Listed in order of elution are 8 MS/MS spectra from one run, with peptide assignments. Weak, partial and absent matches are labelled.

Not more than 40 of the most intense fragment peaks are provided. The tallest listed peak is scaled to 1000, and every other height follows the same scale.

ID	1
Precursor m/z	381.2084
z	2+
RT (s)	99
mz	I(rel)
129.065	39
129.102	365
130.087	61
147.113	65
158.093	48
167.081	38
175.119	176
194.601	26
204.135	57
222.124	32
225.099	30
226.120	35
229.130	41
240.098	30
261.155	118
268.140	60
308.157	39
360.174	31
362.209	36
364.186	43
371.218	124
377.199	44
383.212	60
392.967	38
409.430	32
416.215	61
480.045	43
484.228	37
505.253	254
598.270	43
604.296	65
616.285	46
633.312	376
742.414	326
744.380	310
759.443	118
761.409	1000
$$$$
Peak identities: no assignments
Peptide: unidentified

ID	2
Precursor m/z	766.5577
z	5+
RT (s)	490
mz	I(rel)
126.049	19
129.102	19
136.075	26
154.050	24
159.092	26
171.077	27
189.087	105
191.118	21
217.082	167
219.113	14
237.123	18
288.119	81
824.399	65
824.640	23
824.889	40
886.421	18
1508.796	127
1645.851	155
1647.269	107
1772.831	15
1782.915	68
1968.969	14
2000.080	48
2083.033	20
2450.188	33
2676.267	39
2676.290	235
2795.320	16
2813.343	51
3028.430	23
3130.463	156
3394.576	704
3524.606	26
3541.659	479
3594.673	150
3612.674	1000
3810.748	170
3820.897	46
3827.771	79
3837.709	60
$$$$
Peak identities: 1508.796 is y14, 1645.851 is y15, 1782.915 is y16, 2083.033 is y18, 2450.188 is y21, 2676.290 is y23, 2813.343 is y24, 3130.463 is y27, 1647.269 is y28^2, 3394.576 is y29, 3541.659 is y30, 3612.674 is y31, 217.082 is b2, 288.119 is b3, 2795.320 is y24-18, 3524.606 is y30-17, 3594.673 is y31-18, 189.087 is a2, 191.118 is int. AF-28, 219.113 is int. AF, 136.075 is imm Y, 159.092 is imm W
Peptide: SEAFTYTSEHPEGFYNWHHGAVQYSGGRFTIPR - 90%
Monoisotopic mass: 3827.7506 Da
Residues whose order the peaks leave open: S1-E2, T7-E9, P11-E12, G13-Y15, N16-W17, G20-R33

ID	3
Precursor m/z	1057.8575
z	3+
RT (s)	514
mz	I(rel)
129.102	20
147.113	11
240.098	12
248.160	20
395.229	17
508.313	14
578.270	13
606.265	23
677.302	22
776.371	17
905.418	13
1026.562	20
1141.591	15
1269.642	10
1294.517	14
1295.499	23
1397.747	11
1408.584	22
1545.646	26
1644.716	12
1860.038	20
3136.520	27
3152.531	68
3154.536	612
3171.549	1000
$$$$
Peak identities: 147.113 is y1, 248.160 is y2, 395.229 is y3, 508.313 is y4, 1026.562 is y9, 1141.591 is y10, 1269.642 is y11, 1397.747 is y12, 1860.038 is y16, 129.102 is y1-18, 240.098 is b2-17, 606.265 is b5-17, 677.302 is b6-17, 776.371 is b7-17, 905.418 is b8-17, 1294.517 is b12-18, 1295.499 is b12-17, 1408.584 is b13-17, 1545.646 is b14-17, 1644.716 is b15-17, 3171.549 is p
Peptide: QQTQHAVEGDCDIHVLKQDGQFSVLFTK - 90%
Monoisotopic mass: 3170.5455 Da
Residues whose order the peaks leave open: Q1-D12, I13-L16, G20-V24

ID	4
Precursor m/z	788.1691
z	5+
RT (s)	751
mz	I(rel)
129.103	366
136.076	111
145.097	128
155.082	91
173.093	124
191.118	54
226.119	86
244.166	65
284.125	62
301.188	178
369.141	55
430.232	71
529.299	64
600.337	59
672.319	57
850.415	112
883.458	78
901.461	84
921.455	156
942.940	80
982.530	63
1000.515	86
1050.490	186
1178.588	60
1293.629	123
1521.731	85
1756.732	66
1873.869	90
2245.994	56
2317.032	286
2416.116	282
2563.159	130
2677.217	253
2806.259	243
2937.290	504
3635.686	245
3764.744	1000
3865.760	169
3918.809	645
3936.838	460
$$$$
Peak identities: no assignments
Peptide: not identified

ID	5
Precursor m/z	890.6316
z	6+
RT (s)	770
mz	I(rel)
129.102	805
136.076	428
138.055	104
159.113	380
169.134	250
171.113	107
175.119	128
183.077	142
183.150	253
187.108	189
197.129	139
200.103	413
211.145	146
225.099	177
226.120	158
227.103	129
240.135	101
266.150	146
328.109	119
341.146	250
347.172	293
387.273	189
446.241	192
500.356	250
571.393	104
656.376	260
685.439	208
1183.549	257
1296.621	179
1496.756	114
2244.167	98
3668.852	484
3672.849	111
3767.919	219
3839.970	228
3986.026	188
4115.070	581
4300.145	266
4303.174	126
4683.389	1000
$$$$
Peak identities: no assignments
Peptide: not identified

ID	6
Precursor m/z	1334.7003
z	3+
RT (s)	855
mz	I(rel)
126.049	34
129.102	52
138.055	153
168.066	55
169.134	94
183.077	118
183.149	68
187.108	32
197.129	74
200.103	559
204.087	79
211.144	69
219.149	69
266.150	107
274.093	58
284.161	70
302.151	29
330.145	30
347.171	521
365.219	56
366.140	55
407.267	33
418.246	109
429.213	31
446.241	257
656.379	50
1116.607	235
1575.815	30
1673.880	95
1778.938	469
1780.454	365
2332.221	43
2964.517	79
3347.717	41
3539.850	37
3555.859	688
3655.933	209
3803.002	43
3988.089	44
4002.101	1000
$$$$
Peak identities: 1116.607 is y10, 2332.221 is y22, 2964.517 is y28, 1575.815 is y30^2, 1673.880 is y32^2, 1778.938 is y34^2, 3803.002 is y36, 200.103 is b2, 347.171 is b3, 446.241 is b4, 656.379 is b6, 3655.933 is b35, 129.102 is y1-18, 3539.850 is y34-17, 183.077 is b2-17, 330.145 is b3-17, 429.213 is b4-17, 418.246 is a4, 4002.101 is p, 169.134 is int. VP-28, 183.149 is int. PL-28, 187.108 is int. VS, 197.129 is int. VP, 211.144 is int. PL, 266.150 is int. PVS-18, 284.161 is int. PVS, 407.267 is int. VPLP
Peptide: AQFVPLPVSVSVEFAVAATDCIAKEVVDPTKCNLLAEK - 60%

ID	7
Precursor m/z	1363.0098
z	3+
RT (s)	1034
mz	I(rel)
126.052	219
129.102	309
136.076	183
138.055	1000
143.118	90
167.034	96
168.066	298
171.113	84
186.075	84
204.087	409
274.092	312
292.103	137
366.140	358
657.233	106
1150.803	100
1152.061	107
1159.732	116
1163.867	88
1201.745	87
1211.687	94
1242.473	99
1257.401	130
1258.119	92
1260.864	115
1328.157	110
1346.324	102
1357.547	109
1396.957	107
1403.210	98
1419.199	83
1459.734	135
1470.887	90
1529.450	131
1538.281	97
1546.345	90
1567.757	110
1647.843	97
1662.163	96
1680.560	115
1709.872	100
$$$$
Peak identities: no assignments
Peptide: no reliable match

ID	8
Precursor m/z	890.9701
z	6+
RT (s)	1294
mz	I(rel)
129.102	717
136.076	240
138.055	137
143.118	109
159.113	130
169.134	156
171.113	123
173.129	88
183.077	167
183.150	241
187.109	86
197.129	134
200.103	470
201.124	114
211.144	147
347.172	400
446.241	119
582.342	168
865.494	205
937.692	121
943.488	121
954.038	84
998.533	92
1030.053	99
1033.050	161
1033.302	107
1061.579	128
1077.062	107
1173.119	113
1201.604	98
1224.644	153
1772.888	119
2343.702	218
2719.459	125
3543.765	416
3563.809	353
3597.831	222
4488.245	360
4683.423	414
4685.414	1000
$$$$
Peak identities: no assignments
Peptide: not identified

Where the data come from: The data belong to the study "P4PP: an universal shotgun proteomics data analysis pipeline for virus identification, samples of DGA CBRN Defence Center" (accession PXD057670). Recorded for this sample: strain: Vero; material: cell culture supernatant; extract: SP3 bead-based trypsin digest. Enzymatic digestion was performed using trypsin. The measurements were made on Q Exactive.